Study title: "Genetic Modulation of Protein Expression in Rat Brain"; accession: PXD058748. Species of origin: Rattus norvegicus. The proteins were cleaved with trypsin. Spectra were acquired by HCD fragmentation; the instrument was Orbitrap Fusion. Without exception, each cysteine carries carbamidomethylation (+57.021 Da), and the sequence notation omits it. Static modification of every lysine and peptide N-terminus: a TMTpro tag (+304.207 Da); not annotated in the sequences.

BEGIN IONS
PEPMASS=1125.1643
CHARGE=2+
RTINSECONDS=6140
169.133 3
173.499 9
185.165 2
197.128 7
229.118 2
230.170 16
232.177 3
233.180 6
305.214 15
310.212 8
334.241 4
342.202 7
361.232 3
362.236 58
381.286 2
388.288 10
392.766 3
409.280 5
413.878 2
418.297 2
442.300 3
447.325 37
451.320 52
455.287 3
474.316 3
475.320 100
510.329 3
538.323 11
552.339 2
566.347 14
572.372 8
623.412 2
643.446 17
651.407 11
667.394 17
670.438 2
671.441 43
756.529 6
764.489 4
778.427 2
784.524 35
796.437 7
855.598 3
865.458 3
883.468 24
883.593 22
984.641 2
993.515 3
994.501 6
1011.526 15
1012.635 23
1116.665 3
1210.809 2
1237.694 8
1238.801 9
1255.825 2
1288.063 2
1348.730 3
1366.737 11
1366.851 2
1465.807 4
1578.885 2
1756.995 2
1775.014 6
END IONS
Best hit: GLPVLVELLQSETDK
Assignment confidence: 99%
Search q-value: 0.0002
Neutral mass: 2248.314 Da
Annotated peaks: 451.320 = y1 +K | 566.347 = y2 +D | 667.394 = y3 +T | 796.437 = y4 +E | 883.468 = y5 +S | 1011.526 = y6 +Q | 1237.694 = y8 +LL | 1366.737 = y9 +E | 1465.807 = y10 +V | 1578.885 = y11 +L | 1775.014 = y13 +PV | 362.236 = b1 +G | 475.320 = b2 +L | 572.372 = b3 +P | 671.441 = b4 +V | 784.524 = b5 +L | 883.593 = b6 +V | 1012.635 = b7 +E | 1238.801 = b9 +LL | 1366.851 = b10 +Q | 778.427 = y4-H2O | 865.458 = y5-H2O | 993.515 = y6-H2O | 994.501 = y6-NH3 | 1348.730 = y9-H2O | 1756.995 = y13-H2O | 334.241 = a1 | 447.325 = a2 | 643.446 = a4 | 756.529 = a5 | 855.598 = a6 | 984.641 = a7 | 1210.809 = a9 | 169.133 = internal PV-CO | 197.128 = internal PV | 229.118 = internal VE | 310.212 = internal LPV | 342.202 = internal LVE | 409.280 = internal PVLV | 455.287 = internal LVEL | 538.323 = internal PVLVE | 651.407 = internal PVLVEL | 305.214 = intact tag